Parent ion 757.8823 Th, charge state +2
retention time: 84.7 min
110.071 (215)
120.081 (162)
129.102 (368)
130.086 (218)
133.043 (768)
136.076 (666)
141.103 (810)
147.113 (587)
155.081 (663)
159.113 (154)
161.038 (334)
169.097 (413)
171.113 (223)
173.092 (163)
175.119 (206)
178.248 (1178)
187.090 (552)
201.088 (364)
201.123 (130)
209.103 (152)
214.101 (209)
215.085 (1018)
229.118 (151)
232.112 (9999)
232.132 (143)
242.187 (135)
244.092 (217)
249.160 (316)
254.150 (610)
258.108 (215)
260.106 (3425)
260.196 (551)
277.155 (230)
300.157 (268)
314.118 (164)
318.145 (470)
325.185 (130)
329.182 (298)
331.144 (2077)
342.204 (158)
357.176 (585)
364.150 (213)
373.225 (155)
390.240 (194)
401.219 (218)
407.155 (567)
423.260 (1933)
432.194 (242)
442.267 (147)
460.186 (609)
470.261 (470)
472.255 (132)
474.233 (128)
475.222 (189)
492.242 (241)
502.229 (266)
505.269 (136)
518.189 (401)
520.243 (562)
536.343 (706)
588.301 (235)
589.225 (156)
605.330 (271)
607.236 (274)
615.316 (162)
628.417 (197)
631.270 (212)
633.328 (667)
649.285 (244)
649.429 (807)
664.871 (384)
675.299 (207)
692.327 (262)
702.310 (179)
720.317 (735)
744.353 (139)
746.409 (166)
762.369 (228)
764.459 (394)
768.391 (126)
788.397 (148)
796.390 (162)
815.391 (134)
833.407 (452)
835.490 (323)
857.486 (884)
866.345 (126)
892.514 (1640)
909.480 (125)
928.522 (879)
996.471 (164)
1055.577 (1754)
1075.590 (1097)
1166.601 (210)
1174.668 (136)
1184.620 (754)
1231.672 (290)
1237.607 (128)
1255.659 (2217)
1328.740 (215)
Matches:
- C(+57.02)VAEYGADLIYLK (99%)
Modified residues: carbamidomethylation on C1; Elemental formula: C69H107N15O21S; Calculated mass: 1513.7487 Da; Share of listed intensity explained: 62%; Bonds covered: 11 of 12; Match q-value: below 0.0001; Residues whose order the peaks leave open: C1-V2
Fragment matches: 147.113 y1 | 260.196 y2 | 423.260 y3 | 536.343 y4 | 649.429 y5 | 764.459 y6 | 835.490 y7 | 892.514 y8 | 1055.577 y9 | 1184.620 y10 | 1255.659 y11 | 260.106 b2 | 331.144 b3 | 460.186 b4 | 129.102 y1-H2O | 130.086 y1-NH3 | 242.187 y2-H2O | 1166.601 y10-H2O | 133.043 a1 | 232.112 a2 | 432.194 a4 | 171.113 VA internal | 173.092 AE-CO internal | 201.088 AE internal | 201.123 DL-CO internal | 229.118 DL internal | 244.092 GAD internal | 249.160 IY-CO internal | 277.155 IY internal | 300.157 VAE internal | 342.204 DLI internal | 357.176 GADL internal | 364.150 AEY internal | 390.240 LIY internal | 407.155 YGAD internal | 505.269 DLIY internal | 136.076 Imm-Y

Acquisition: In terms of species, the sample is from Moorella thermoacetica ATCC 39073. Experimental condition: strain: ATCC 39073. Digestion of the proteins employed trypsin. Spectra from Orbitrap Fusion Lumos, fragmentation method HCD.